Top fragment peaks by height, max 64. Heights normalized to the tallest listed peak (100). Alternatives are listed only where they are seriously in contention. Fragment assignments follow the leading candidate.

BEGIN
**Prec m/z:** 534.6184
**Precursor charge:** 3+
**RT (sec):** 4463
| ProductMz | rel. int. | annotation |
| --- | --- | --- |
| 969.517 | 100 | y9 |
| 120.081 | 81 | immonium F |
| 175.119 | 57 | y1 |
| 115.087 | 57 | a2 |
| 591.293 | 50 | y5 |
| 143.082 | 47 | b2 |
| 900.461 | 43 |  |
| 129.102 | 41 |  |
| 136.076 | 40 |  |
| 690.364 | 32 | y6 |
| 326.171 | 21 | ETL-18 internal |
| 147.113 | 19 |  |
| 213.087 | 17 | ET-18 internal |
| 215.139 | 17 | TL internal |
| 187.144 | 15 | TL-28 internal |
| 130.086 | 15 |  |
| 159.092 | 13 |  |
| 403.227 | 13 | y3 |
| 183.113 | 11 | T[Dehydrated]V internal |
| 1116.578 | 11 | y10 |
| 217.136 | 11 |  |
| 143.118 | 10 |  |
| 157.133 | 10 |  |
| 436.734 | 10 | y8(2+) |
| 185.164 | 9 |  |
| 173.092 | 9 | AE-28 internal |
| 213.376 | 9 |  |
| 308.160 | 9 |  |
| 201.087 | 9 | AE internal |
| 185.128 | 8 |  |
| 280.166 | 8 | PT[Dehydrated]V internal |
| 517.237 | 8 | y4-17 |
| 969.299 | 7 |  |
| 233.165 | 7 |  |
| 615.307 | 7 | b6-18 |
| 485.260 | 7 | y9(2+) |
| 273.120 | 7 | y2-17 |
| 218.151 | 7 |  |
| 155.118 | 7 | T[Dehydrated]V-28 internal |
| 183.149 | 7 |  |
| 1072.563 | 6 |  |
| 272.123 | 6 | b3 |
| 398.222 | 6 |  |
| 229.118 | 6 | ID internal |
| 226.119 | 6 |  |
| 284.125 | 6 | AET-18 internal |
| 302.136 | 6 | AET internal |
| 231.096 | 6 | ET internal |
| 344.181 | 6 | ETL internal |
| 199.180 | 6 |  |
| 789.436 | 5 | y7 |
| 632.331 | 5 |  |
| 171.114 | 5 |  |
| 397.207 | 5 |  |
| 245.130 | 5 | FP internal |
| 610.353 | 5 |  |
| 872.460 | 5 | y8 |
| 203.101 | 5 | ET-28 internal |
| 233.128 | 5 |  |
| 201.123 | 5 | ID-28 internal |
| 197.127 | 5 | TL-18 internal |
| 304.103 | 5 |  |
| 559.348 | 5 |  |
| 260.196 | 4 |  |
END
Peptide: AAETLFPT[Dehydrated]VVGMIDR
P(correct): 0.90
Monoisotopic mass: 1600.8283 Da
Error: +3.2 ppm
Explained intensity: 67%
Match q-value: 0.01
Observed mass: 1600.833 Da

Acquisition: The sample was prepared from Maribacter sp. MAR_2009_72. The sample: strain: MAR_2009_72 (DSM 29384); material: cells; medium: HaHa_100V with 0.3 g/L casamino acids; treatment: galactose; dose: 2 g/L; time: harvest at OD600 0.25. Digested with trypsin. Instrument: Q Exactive HF, HCD.